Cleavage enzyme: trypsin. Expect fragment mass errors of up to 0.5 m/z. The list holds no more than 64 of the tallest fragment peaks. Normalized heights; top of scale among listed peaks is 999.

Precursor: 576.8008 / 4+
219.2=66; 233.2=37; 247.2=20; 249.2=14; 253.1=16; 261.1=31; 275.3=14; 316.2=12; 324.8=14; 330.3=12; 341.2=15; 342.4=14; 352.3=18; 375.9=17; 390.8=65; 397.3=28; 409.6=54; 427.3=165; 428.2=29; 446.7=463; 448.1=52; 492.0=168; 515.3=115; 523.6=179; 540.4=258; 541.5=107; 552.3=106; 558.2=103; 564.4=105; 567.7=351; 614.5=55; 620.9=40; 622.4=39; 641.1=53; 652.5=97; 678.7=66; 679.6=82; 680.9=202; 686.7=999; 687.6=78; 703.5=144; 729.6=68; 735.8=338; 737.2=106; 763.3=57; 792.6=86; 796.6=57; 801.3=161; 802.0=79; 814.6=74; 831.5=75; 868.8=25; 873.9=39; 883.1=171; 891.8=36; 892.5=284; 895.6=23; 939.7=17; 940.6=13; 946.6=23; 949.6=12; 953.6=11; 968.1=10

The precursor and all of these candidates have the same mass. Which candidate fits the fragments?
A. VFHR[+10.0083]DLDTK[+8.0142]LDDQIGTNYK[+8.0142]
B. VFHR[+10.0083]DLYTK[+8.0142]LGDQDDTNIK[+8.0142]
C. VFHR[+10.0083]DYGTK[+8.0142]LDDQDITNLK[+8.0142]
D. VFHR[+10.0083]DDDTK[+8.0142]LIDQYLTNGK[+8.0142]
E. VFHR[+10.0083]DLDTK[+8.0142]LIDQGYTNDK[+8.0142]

Pick D, VFHR[+10.0083]DDDTK[+8.0142]LIDQYLTNGK[+8.0142].

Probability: 99%
Annotated peaks:
427.3 y4
540.4 y5 +L
703.5 y6 +Y
831.5 y7 +Q
946.6 y8 +D
686.7 y17^3+
735.8 y18^3+ +F
390.8 b6^2+
895.6 b7 +D
737.2 b12^2+
492.0 b12^3+
801.3 b13^2+ +Q
883.1 b14^2+ +Y
792.6 b13-H2O^2+
219.2 a2
558.2 b9-H2O^2+ or b9-NH3^2+
428.2 y4 13C
541.5 y5 13C